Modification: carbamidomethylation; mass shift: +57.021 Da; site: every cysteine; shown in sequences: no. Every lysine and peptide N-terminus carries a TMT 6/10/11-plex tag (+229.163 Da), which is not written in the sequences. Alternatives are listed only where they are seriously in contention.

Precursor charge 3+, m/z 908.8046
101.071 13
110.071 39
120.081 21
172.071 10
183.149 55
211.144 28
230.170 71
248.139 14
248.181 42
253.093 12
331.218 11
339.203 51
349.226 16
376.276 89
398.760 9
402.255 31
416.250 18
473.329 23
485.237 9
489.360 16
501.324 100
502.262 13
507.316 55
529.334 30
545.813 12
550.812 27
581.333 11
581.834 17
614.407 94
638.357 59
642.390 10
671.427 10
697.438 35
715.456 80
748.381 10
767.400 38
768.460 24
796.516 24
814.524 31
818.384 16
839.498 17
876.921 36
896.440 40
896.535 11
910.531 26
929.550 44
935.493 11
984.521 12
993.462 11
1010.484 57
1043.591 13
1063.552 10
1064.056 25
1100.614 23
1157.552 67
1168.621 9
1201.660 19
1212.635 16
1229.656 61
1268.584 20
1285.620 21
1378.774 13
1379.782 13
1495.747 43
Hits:
- TAVITVDNGEPIQFNEEMMK - 99%
Elemental formula: C113[13C]8H196N26[15N]2O38S2; Theoretical neutral mass: 2723.3916 Da; Precursor error: +0.1 ppm; Matched intensity: 72%; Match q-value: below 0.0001; From protein: Aminotransferase class I/classII large domain-containing protein (AADAT, A0ABI7WUK7)
Annotated peaks:
376.276,y1
507.316,y2
638.357,y3
767.400,y4
896.440,y5
1010.484,y6
1157.552,y7
1285.620,y8
1495.747,y10
748.381,y10^2+
331.218,b1
402.255,b2
501.324,b3
614.407,b4
715.456,b5
814.524,b6
929.550,b7
1043.591,b8
1100.614,b9
1229.656,b10
993.462,y6-NH3
1268.584,y8-NH3
697.438,b5-H2O
796.516,b6-H2O
1212.635,b10-NH3
473.329,a3
1201.660,a10
172.071,internal NG
183.149,internal PI-CO
211.144,internal PI
339.203,internal PIQ
101.071,imm. Q
120.081,imm. F
230.170,whole tag

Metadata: organism=Felis catus. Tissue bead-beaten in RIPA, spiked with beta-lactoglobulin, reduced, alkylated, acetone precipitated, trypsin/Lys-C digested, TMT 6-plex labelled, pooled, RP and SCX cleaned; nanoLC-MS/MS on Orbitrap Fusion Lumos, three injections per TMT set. The sample: material: kidney medulla. Proteins were cut into peptides with trypsin. Instrument | Orbitrap Fusion Lumos.